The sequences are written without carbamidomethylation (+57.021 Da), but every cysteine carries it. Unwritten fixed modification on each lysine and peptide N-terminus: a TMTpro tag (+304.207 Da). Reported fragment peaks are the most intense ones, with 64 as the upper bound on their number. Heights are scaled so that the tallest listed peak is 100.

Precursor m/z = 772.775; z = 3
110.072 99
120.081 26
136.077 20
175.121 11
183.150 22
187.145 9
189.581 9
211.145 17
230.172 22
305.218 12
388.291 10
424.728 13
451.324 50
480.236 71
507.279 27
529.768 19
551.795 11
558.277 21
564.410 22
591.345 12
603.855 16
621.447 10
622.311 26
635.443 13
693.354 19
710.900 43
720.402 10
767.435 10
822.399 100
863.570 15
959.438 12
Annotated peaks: 451.324 y(1); 564.410 y(2); 635.443 y(3); 863.570 y(5); 507.279 b(2); 693.354 b(3); 822.399 b(4); 959.438 b(5); 480.236 b(5)^2; 529.768 b(6)^2; 558.277 b(7)^2; 622.311 b(8)^2; 183.150 int PI-CO; 211.145 int PI; 110.072 imm. H; 305.218 tag ion
Top hit: SDWEHVGQPIVEALK
Confidence in the match: 0.90
Modifications: only the fixed ones
Elemental formula: C93[13C]14H168N22[15N]4O30
Theoretical neutral mass: 2315.2771 Da
Intensity explained: 70%
Backbone bonds with an ion: 11 of 14
From protein: Gem (Nuclear organelle) associated protein 4 (Gemin4, Q6P6L6)
Protein positions: 37-51
Taxon: Mus musculus
Observed mass: 2315.303 Da
Order not shown by the fragments: S1-D2, P9-I10, V11-E12

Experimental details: Sampled organism(s): Mus musculus. Conditions of this sample: material: medial prefrontal cortex. Protease used: trypsin. The measurements were made on Orbitrap Fusion Lumos.